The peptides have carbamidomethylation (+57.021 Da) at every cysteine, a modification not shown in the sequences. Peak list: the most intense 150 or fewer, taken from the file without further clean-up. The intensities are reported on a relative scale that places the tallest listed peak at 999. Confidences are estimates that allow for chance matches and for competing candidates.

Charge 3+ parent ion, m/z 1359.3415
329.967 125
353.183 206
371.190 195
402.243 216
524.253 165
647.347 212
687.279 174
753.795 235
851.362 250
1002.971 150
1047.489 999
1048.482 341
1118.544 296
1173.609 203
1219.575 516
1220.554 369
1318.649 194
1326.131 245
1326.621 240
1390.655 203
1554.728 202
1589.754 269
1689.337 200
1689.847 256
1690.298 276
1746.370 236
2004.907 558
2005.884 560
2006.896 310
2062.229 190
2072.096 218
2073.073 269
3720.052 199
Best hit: no reliable match

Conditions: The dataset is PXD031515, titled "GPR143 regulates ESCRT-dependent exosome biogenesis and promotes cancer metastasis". Sample from Homo sapiens. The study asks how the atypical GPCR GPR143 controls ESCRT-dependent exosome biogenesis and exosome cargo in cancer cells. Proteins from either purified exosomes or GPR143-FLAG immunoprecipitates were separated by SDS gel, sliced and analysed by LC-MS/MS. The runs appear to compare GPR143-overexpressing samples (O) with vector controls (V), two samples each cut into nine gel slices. Instrument: Q Exactive.